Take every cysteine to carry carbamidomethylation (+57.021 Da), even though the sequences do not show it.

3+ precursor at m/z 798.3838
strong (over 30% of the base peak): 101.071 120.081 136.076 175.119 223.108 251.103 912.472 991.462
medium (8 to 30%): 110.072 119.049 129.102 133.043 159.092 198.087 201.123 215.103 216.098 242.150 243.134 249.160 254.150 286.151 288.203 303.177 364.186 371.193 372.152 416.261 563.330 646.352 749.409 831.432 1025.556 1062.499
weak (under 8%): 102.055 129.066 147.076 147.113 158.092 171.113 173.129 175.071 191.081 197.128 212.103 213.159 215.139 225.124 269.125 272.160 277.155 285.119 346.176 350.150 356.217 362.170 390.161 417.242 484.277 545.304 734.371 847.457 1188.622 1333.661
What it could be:
1) SSQSLLDSDGNTYLYWFLQR, 0.99
Modified residues: none
Molecular formula: C108H157N27O35
Matched intensity: 55%
Bonds covered: 10 of 19
Neutral mass: 2392.130 Da
Stretches of unproven order: Q3-S4, L5-T12
What each peak is: immonium Y = 136.08, y1 = 175.12, y6 = 912.47, immonium F = 120.08, immonium Q = 101.07, y5 = 749.41, y4 = 563.33, immonium W = 159.09, LQ internal = 242.15, y7 = 1025.56, y2 = 303.18, y3 = 416.26, y2-NH3 = 286.15, SL internal = 201.12, SQ internal = 216.10, SQ-H2O internal = 198.09, YL-CO internal = 249.16, b4-H2O = 372.15, b4 = 390.16, y1-NH3 = 158.09, y8 = 1188.62, YW internal = 350.15, SL-CO internal = 173.13, b3-H2O = 285.12, a4 = 362.17, YL internal = 277.16, a2 = 147.08, b2 = 175.07

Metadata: The sample comes from Rattus norvegicus. Sample conditions: method: nanoLC-MS/MS, data-dependent acquisition, label-free. Proteolysis was carried out with trypsin.